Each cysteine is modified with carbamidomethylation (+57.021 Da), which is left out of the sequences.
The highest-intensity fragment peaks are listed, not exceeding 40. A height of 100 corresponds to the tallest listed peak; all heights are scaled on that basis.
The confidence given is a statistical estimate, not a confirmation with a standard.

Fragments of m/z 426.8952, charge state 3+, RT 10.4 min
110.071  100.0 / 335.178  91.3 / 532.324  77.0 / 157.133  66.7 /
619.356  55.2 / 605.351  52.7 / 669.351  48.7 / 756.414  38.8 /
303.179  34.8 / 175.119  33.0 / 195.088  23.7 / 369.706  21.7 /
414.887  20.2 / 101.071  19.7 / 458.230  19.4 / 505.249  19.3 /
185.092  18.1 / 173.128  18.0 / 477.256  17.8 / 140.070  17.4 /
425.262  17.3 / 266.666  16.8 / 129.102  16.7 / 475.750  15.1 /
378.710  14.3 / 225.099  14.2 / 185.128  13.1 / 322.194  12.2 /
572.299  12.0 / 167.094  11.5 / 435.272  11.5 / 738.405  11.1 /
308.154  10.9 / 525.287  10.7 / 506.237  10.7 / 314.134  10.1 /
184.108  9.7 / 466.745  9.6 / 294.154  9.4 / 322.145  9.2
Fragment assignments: 110.071 = imm. H, 532.324 = y(4), 619.356 = y(5), 756.414 = y(6), 175.119 = y(1), 195.088 = internal GH, 369.706 = y(6)-H2O 2+, 101.071 = a(1), 505.249 = b(5)-H2O, 185.092 = internal SP, 266.666 = y(4) 2+, 475.750 = y(8) 2+, 378.710 = y(6) 2+, 225.099 = internal HS, 167.094 = internal GH-CO, 435.272 = y(3), 738.405 = y(6)-H2O, 525.287 = y(9) 2+, 506.237 = b(5)-NH3, 466.745 = y(8)-H2O 2+, 294.154 = internal VGH
Best candidate: QTVGHHSPLFR
Match confidence: 99%
Mass error: +0.7 ppm
Share of listed intensity explained: 52%
Cleavages seen: 7 of 10
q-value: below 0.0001
Precursor neutral mass: 1277.664 Da
Stretches of unproven order: Q1-T2, G4-H5, L9-F10

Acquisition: enzyme=trypsin. Acquisition instrument: Orbitrap Exploris 480.